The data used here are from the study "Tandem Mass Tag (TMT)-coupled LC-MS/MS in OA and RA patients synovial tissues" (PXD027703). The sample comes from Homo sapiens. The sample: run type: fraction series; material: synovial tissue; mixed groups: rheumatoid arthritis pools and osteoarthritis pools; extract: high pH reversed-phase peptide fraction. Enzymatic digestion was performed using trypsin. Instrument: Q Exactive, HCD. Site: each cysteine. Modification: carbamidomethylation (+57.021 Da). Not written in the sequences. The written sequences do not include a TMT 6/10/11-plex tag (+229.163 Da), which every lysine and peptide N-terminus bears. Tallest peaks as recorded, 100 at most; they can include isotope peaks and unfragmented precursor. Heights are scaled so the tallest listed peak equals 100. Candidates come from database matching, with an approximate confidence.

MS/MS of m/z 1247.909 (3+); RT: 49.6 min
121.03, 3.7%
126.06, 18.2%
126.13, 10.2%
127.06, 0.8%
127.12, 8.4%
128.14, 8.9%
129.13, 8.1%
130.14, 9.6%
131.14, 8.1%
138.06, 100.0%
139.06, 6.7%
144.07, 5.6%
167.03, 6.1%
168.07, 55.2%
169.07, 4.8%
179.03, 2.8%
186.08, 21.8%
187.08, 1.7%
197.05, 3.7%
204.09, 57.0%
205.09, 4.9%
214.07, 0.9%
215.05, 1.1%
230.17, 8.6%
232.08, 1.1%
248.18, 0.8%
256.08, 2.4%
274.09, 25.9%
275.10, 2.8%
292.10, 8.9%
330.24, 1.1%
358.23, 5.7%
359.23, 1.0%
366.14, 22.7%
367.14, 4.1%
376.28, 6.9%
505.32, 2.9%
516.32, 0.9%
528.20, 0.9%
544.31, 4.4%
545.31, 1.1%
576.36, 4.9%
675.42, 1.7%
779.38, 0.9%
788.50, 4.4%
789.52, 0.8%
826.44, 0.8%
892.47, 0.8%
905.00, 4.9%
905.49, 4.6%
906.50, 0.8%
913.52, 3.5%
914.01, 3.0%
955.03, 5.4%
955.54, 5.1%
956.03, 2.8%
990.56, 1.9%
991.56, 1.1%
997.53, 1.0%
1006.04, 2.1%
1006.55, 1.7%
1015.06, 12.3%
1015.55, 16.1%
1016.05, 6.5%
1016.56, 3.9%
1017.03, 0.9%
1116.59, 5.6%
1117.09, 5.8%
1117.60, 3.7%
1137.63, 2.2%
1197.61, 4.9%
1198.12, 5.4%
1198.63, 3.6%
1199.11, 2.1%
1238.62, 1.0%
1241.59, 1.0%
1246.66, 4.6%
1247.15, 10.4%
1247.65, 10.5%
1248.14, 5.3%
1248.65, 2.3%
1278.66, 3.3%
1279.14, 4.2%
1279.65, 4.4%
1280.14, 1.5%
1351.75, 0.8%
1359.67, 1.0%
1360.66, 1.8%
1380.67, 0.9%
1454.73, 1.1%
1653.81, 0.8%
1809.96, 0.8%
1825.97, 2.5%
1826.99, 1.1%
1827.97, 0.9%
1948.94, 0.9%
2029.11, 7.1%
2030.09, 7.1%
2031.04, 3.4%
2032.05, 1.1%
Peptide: N(+1913.68)MTLFSDLVAEK selected as M+2 [very likely]
Modified residues: an N-glycan of composition HexNAc4Hex5NeuAc1 on N1
Monoisotopic mass: 3738.6831 Da
Backbone bonds with an ion: 7 of 11
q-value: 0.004
Peak labels: 376.28 [y1] | 505.32 [y2] | 576.36 [y3] | 675.42 [y4] | 788.50 [y5] | 990.56 [y7] | 1137.63 [y8] | 905.49 [b6-18] | 138.06 [HexNAc fragment oxonium] | 144.07 [HexNAc fragment oxonium] | 168.07 [HexNAc-2H2O oxonium] | 186.08 [HexNAc-H2O oxonium] | 204.09 [HexNAc oxonium] | 274.09 [NeuAc-H2O oxonium] | 292.10 [NeuAc oxonium] | 366.14 [HexHexNAc oxonium] | 913.52 [Y0^2] | 1015.06 [Y1^2] | 1116.59 [Y2^2] | 1197.61 [Y3^2] | 1278.66 [Y4^2] | 1359.67 [Y5^2] | 2029.11 [Y1] | 230.17 [cleaved tag] | 126.13 [reporter ion] | 127.12 [reporter ion] | 128.14 [reporter ion] | 129.13 [reporter ion] | 130.14 [reporter ion] | 131.14 [reporter ion] | 139.06 [HexNAc fragment oxonium 13C] | 169.07 [HexNAc-2H2O oxonium 13C] | 187.08 [HexNAc-H2O oxonium 13C] | 205.09 [HexNAc oxonium 13C] | 275.10 [NeuAc-H2O oxonium 13C] | 367.14 [HexHexNAc oxonium 13C] | 906.50 [b6-18 13C] | 991.56 [y7 13C] | 1015.55 [Y1^2 13C] | 1016.05 [Y1^2 13C2] | 1016.56 [Y1^2 13C3] | 1117.09 [Y2^2 13C] | 1117.60 [Y2^2 13C2] | 1198.12 [Y3^2 13C] | 1198.63 [Y3^2 13C2]